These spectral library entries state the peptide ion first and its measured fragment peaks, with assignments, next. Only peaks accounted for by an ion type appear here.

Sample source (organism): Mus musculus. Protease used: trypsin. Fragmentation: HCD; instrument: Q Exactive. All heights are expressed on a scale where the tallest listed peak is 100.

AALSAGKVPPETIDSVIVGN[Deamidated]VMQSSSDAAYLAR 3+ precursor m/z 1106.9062
246.157 : 25 "y2" | 359.241 : 36 "y3" | 414.233 : 9 "b5" | 522.305 : 40 "y4" | 561.810 : 8 "b12^2" | 593.341 : 20 "y5" |
599.351 : 23 "b7" | 609.348 : 8 "b13-18^2" | 653.314 : 14 "int PPETID" | 664.379 : 24 "y6" | 675.870 : 13 "b14^2" | 680.412 : 7 "b8-18" |
698.422 : 100 "b8" | 710.381 : 41 "b15-18^2" | 719.383 : 39 "b15^2" | 759.913 : 61 "b16-18^2" | 768.920 : 16 "b16^2" | 769.420 : 18 "b16^2 isotope" |
779.402 : 15 "y7" | 825.463 : 30 "b17^2" | 866.439 : 24 "y8" | 953.475 : 37 "y9" | 1010.549 : 16 "b21^2" | 1040.504 : 83 "y10" |
1151.538 : 7 "y11-17" | 1168.565 : 48 "y11" | 1299.603 : 81 "y12" | 1398.675 : 17 "y13" | 1513.700 : 20 "y14" | 1536.833 : 18 "b16" |
1570.723 : 75 "y15" | 1669.798 : 34 "y16" | 1782.884 : 18 "y17"
Confidence in the match: 0.98